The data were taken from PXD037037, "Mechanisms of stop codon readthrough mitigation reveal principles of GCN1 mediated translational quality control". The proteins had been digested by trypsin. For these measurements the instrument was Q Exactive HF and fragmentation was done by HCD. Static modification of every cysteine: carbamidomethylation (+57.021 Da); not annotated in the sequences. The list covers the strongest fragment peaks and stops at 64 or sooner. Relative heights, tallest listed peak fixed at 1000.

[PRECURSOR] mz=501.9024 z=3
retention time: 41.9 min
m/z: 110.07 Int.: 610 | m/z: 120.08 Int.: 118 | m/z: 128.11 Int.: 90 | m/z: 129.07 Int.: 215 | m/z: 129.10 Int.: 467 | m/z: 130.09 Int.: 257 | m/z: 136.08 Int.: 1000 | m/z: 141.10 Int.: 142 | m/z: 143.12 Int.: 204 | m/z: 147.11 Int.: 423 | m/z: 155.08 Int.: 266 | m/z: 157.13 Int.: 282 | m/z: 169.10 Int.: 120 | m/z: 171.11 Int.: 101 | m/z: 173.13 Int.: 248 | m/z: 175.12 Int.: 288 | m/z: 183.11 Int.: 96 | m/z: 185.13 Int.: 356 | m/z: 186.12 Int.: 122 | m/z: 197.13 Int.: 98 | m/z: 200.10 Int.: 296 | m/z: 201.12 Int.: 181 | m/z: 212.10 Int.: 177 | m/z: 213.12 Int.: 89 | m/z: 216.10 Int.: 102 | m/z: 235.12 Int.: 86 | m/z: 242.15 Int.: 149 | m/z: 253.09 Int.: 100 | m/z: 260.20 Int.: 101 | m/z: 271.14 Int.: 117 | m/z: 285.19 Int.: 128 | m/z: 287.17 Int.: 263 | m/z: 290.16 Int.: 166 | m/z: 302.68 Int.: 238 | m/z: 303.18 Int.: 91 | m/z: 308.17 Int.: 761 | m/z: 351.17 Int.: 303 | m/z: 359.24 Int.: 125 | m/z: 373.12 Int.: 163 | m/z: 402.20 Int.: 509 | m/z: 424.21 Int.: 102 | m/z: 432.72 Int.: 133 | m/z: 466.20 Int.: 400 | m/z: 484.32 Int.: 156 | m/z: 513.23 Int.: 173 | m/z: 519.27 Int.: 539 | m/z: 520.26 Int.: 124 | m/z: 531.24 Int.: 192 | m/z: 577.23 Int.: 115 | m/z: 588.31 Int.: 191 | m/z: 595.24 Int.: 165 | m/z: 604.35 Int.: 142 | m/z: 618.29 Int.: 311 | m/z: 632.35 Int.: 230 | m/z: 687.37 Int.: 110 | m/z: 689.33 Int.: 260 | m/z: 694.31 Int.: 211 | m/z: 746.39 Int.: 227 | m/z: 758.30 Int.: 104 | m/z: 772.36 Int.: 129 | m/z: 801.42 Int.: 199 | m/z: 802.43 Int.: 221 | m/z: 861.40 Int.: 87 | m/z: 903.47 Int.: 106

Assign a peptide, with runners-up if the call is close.
AVHPNLNYEDGM(ox)K
Match confidence: confident, 99%

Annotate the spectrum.
y1 +K	147.11
y3 +GM(ox)	351.17
y4 +D	466.20
y5 +E	595.24
y6 +Y	758.30
b2 +AV	171.11
b3 +H	308.17
b5 +PN	519.27
b6 +L	632.35
b7 +N	746.39
y1-H2O	129.10
y1-NH3	130.09
y3-CH4SO	287.17
y4-CH4SO	402.20
y5-CH4SO	531.24
y5-H2O	577.23
y6-CH4SO	694.31
b3-H2O	290.16
a2	143.12
a6	604.35
Imm-H	110.07
Imm-Y	136.08
Probable second peptide in the scan: VTNVNDLAR (2+, m/z 501.27): y1 175.12, b2 201.12, y3 359.24, y5 588.31, y6 687.37, y7 801.42